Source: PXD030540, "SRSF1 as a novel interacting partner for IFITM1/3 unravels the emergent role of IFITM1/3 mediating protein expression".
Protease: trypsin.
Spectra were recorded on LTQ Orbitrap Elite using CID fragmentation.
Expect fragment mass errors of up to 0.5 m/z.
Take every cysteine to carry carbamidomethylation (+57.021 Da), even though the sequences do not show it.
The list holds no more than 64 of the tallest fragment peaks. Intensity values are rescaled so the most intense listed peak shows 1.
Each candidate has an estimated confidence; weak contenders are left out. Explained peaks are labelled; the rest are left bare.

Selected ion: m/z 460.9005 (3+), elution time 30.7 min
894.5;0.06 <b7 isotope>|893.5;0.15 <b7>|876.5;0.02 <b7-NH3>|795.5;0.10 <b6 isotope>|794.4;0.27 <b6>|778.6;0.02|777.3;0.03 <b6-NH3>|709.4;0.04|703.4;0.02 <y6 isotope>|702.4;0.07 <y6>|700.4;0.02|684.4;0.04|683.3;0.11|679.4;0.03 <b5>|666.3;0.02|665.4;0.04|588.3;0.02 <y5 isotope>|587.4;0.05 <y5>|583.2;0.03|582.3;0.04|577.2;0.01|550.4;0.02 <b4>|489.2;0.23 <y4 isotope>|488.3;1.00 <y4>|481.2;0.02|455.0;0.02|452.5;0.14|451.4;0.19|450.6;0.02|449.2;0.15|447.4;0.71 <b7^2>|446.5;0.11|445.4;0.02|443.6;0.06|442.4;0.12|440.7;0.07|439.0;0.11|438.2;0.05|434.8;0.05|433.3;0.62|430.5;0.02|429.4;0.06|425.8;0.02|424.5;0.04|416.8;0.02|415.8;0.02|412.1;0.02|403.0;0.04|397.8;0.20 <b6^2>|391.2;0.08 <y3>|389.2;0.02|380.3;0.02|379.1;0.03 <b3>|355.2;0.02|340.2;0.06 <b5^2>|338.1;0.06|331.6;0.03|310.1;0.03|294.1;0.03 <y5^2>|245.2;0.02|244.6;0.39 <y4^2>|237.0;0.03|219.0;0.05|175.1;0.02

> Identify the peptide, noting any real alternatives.
- HIQK(carb)EDVPSER	90%